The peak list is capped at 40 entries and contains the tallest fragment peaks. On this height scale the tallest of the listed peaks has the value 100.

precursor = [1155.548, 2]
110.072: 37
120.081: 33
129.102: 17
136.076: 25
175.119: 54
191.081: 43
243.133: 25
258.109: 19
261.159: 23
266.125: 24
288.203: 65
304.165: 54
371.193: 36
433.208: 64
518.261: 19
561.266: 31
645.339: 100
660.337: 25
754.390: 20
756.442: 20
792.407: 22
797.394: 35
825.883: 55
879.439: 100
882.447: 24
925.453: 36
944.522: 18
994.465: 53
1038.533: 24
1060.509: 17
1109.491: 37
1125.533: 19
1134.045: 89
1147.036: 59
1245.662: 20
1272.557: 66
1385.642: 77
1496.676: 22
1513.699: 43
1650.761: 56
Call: [Carbamyl]-FLEQVHQLYDDSFPMEIR
Probability correct: 99%
Molecular formula: C104H152N26O32S; Theoretical neutral mass: 2309.0787 Da; Explained intensity: 83%; Observed mass: 2309.081 Da; Order not shown by the fragments: P14-E16
Peak annotations: imm(H) 110.072 | imm(F) 120.081 | imm(Y) 136.076 | y1 175.119 | b1 191.081 | internal LE 243.133 | internal EQ 258.109 | internal HQ 266.125 | y2 288.203 | b2 304.165 | internal LEQ 371.193 | b3 433.208 | b4 561.266 | y5 645.339 | b5 660.337 | y6 792.407 | b6 797.394 | y13 2+ 825.883 | y7 879.439 | b7 925.453 | y8 994.465 | b8 1038.533 | y17 2+ 1060.509 | y9 1109.491 | precursor-NH3 2+ 1147.036 | y10 1272.557 | y11 1385.642 | y12-NH3 1496.676 | y12 1513.699 | y13 1650.761

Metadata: The material is from Homo sapiens. Experimental condition: material: cell line; strain: KURAMOCHI. The protease here was trypsin. The experiment used HCD for fragmentation.